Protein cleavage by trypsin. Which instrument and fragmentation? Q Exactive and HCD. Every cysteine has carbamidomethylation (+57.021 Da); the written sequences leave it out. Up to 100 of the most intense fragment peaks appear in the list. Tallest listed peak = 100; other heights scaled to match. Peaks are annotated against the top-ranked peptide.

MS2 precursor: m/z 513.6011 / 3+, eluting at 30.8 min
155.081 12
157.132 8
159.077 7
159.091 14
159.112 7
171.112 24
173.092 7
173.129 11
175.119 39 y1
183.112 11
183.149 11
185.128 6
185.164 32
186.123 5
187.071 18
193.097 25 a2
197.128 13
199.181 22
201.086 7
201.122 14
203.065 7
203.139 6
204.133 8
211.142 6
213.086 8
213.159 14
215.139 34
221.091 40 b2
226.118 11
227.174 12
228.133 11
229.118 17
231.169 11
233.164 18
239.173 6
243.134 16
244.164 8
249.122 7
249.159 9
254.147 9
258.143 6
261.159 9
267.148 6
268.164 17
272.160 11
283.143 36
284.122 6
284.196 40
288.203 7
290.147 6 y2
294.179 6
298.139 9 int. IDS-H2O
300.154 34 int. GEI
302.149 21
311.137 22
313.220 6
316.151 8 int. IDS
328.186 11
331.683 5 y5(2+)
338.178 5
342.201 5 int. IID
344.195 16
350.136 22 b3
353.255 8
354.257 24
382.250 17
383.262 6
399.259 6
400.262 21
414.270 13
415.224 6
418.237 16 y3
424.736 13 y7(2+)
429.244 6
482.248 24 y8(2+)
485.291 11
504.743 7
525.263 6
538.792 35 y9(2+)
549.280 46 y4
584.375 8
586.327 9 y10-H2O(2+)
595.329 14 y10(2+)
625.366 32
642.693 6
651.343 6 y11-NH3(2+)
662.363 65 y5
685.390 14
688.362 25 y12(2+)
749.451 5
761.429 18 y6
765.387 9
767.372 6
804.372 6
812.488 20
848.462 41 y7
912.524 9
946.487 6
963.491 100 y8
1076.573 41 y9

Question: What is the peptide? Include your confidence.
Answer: YGEIIDSVIMKDR
Assignment confidence: confident, 99%
Could also be: none

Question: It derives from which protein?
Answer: Heterogeneous nuclear ribonucleoprotein 1 (LOC104222707, A0A1U7VWW5, Nicotiana sylvestris), residues 72 to 84 (other genes whose proteins hold it: 6).

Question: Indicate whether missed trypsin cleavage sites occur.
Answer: The chain stayed uncut after K11, which makes 1.